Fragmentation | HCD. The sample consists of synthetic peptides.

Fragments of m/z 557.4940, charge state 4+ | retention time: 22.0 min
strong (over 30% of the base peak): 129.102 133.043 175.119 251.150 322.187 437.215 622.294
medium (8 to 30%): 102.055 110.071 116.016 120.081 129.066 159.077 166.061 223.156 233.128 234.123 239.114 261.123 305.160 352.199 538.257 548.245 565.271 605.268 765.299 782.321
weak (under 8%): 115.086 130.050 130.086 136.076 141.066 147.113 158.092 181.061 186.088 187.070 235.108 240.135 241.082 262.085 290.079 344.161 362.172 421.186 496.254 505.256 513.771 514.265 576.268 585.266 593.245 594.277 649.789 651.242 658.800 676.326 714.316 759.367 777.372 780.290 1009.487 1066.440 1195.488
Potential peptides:
1. IHTGEKPYTC(cam)EEC(cam)GQDFR [0.99]
Mods: carbamidomethylation on C10 and carbamidomethylation on C13
Formula: C93H139N27O33S2
Calculated mass: 2225.9470 Da
Mass error: -0.0 ppm
Explained intensity: 77%
Cleavages seen: 13 of 17
Peaks accounted for: 102.055 (Imm-E), 110.071 (Imm-H), 120.081 (Imm-F), 133.043 (Imm-C(cam)), 136.076 (Imm-Y), 141.066 (int(TG-H2O)), 158.092 (y1-NH3), 159.077 (int(TG)), 175.119 (y1), 186.088 (int(GQ)), 187.070 (int(GE)), 223.156 (a2), 233.128 (int(PY-CO)), 239.114 (int(HT)), 251.150 (b2), 261.123 (int(PY)), 262.085 (int(TC(cam))), 290.079 (int(C(cam)E)), 305.160 (y2-NH3), 322.187 (y2), 344.161 (int(PYT-H2O)), 352.199 (b3), 362.172 (int(PYT)), 437.215 (y3), 505.256 (b9-H2O²⁺), 514.265 (b9²⁺), 538.257 (b5), 548.245 (y4-NH3), 565.271 (y4), 585.266 (b10-H2O²⁺), 594.277 (b10²⁺), 605.268 (y5-NH3), 622.294 (y5), 649.789 (b11-H2O²⁺), 651.242 (y10²⁺), 658.800 (b11²⁺), 714.316 (b12-H2O²⁺), 765.299 (y6-NH3), 780.290 (int(PYTC(cam)EE)), 782.321 (y6)